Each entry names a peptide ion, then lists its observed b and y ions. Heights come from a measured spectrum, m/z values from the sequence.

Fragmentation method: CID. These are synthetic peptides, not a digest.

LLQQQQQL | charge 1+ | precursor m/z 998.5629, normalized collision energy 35
355.2340 4 b_3
388.2191 2 y_3
483.2926 10 b_4
516.2776 9 y_4
611.3511 42 b_5
644.3362 15 y_5
739.4097 61 b_6
772.3948 29 y_6
867.4683 100 b_7
885.4789 5 y_7

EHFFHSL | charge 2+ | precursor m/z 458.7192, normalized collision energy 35
132.1019 2 y_1
219.1339 26 y_2
267.1088 31 b_2
349.6559 13 b_5++
356.1928 13 y_3
393.1719 62 b_6++
394.1979 28 y_6++
414.1772 18 b_3
503.2613 26 y_4
561.2456 3 b_4
650.3297 100 y_5
698.3045 20 b_5
785.3365 8 b_6
787.3886 2 y_6

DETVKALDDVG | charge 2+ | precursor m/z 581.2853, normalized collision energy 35
245.0768 4 b_2
346.1245 3 b_3
405.1616 7 y_4
445.1929 6 b_4
459.2505 2 y_9++
494.2351 11 b_9++
518.2457 2 y_5
523.7719 2 y_10++
543.7693 100 b_10++
573.2878 2 b_5
644.3250 2 b_6
717.3777 9 y_7
757.4091 22 b_7
816.4462 4 y_8
872.4360 6 b_8
917.4938 7 y_9
987.4630 32 b_9

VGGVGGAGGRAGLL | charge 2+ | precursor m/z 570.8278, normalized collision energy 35
214.1186 10 b_3
245.1860 2 y_2
302.2074 1 y_3
313.1870 12 b_4
357.7165 1 y_8++
370.2085 6 b_5
373.2445 4 y_4
384.7092 1 b_10++
414.7379 3 y_10++
420.2278 1 b_11++
427.2299 4 b_6
448.7385 5 b_12++
464.2722 7 y_11++
492.7829 11 y_12++
498.2671 14 b_7
505.2805 49 b_13++
521.2936 11 y_13++
529.3456 4 y_5
555.2885 7 b_8
586.3671 12 y_6
612.3100 1 b_9
643.3886 59 y_7
714.4257 20 y_8
768.4111 12 b_10
771.4471 34 y_9
828.4686 100 y_10
839.4482 6 b_11
896.4697 7 b_12
927.5370 3 y_11
984.5585 2 y_12
1009.5538 2 b_13
1041.5800 2 y_13

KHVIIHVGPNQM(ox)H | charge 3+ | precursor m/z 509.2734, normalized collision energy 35
156.0768 1 y_1
321.6368 3 y_5++
350.1476 5 y_6++
365.2296 8 b_3
399.6818 15 y_7++
414.2661 9 b_7++
442.7769 4 b_8++
468.2112 2 y_8++
524.7533 2 y_9++
581.2953 7 y_10++
612.3540 1 b_11++
630.8295 20 y_11++
642.2664 5 y_5
685.8717 4 b_12++
699.2879 100 y_6
728.4566 5 b_6
798.3563 4 y_7

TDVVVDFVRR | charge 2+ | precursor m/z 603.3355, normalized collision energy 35
175.1190 3 y_1
217.0819 2 b_2
316.1503 11 b_3
346.6956 1 y_5++
396.2298 4 y_6++
415.2187 8 b_4
430.2885 2 y_3
445.7640 6 y_7++
495.2982 100 y_8++
514.2871 3 b_5
516.2797 1 b_9++
552.8116 3 y_9++
577.3569 29 y_4
629.3141 3 b_6
692.3839 5 y_5
776.3825 2 b_7
791.4523 4 y_6
890.5207 2 y_7
1031.5520 10 b_9

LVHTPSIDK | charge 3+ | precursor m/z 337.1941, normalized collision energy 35
147.1128 17 y_1
213.1598 11 b_2
226.1368 17 b_4++
262.1397 17 y_2
280.1579 44 y_5++
318.1792 22 b_6++
330.6818 17 y_6++
350.2187 22 b_3
375.2238 28 y_3
399.2112 72 y_7++
432.2347 33 b_8++
448.7455 100 y_8++
451.2664 11 b_4
462.2558 17 y_4
559.3086 22 y_5
660.3563 6 y_6

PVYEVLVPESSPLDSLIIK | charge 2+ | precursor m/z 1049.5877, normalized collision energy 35
360.1918 1 b_3
489.2344 5 b_4
573.3970 1 y_5
588.3028 9 b_5
701.3868 30 b_6
800.4553 35 b_7
801.5081 20 y_7
898.5608 3 y_8
985.5928 3 y_9
1072.6249 2 y_10
1113.5826 1 b_10
1201.6675 1 y_11
1298.7202 100 y_12
1397.7886 9 y_13
1510.8727 4 y_14

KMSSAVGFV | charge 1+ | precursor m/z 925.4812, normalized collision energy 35
347.1747 2 b_3
421.2445 1 y_4
434.2068 3 b_4
492.2816 1 y_5
505.2439 11 b_5
579.3137 2 y_6
604.3123 56 b_6
661.3338 19 b_7
666.3457 3 y_7
797.3862 5 y_8
808.4022 100 b_8

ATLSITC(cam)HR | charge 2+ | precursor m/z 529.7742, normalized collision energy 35
173.0921 7 b_2
175.1190 11 y_1
286.1761 5 b_3
287.1317 2 y_4++
312.1779 10 y_2
343.6738 5 y_5++
373.2082 12 b_4
387.1898 33 y_6++
442.7184 5 b_8++
443.7318 97 y_7++
472.2085 48 y_3
486.2922 15 b_5
494.2556 36 y_8++
573.2562 100 y_4
587.3399 3 b_6
686.3403 45 y_5
747.3705 3 b_7
773.3723 68 y_6
884.4294 11 b_8
886.4564 17 y_7

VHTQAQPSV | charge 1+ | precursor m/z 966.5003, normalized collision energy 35
302.1711 2 y_3
338.1823 2 b_3
430.2296 2 y_4
466.2408 5 b_4
537.2780 12 b_5
629.3253 4 y_6
665.3365 100 b_6
730.3730 6 y_7
762.3893 4 b_7
849.4213 7 b_8
867.4319 3 y_8

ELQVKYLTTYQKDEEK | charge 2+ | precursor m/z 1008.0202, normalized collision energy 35
371.1925 10 b_3
405.1980 5 y_3
470.2609 9 b_4
488.2791 2 b_8++
520.2249 16 y_4
571.2722 1 y_9++
598.3559 3 b_5
648.3199 13 y_5
709.3459 2 y_11++
748.4114 1 b_12++
761.4192 18 b_6
773.3934 13 y_12++
776.3785 10 y_6
805.9249 9 b_13++
822.9276 18 y_13++
870.4462 13 b_14++
874.5033 21 b_7
886.9569 12 y_14++
934.9675 40 b_15++
939.4418 26 y_7
943.4989 43 y_15++
975.5510 9 b_8
1040.4895 36 y_8
1076.5986 5 b_9
1141.5371 65 y_9
1239.6620 7 b_10
1254.6212 61 y_10
1367.7206 8 b_11
1417.6846 100 y_11
1495.8156 10 b_12
1545.7795 36 y_12
1610.8424 15 b_13
1644.8479 9 y_13
1739.8850 10 b_14
1868.9276 1 b_15

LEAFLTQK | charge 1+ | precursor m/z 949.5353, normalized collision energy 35
275.1714 3 y_2
314.1711 9 b_3
376.2191 49 y_3
461.2395 14 b_4
489.3031 29 y_4
574.3235 13 b_5
636.3715 32 y_5
675.3712 14 b_6
707.4086 100 y_6
803.4298 20 b_7
836.4512 5 y_7